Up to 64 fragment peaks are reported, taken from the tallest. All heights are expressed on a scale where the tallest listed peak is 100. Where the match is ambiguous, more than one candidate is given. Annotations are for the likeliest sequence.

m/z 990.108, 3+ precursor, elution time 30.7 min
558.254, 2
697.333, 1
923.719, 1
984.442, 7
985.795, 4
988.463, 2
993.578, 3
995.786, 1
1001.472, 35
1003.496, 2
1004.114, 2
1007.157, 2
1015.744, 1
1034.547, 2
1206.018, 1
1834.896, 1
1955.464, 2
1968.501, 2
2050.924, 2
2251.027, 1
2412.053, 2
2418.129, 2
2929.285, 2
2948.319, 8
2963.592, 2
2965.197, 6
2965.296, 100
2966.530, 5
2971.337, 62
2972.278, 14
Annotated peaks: y_19+ at 2050.924, y_21+ at 2251.027, y_22++ at 1206.018, b_5+ at 558.254, p-NH3+++ at 984.442
Hits: {"LSENNC[+57.0215]SLDDWEIGAGHLSSSAFN[+0.9840]SEK": 0.35, "LSENNC[+57.0215]SLDDWEIGAGHLSSSAFNSEK selected as M+1": 0.05, "TEDKRSFFQDDHGADSENAENRPFR": 0.05}
Measured neutral mass: 2967.302 Da

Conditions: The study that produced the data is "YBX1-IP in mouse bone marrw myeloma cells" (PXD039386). The sample analysed here came from Mus musculus. Proteins interacting with YBX1 were immunoprecipitated from total lysate of mouse bone marrow myeloma cells using a YBX1 antibody and identified by mass spectrometry. The proteins underwent trypsin digestion. MS instrument: Q Exactive HF | fragmentation: CID.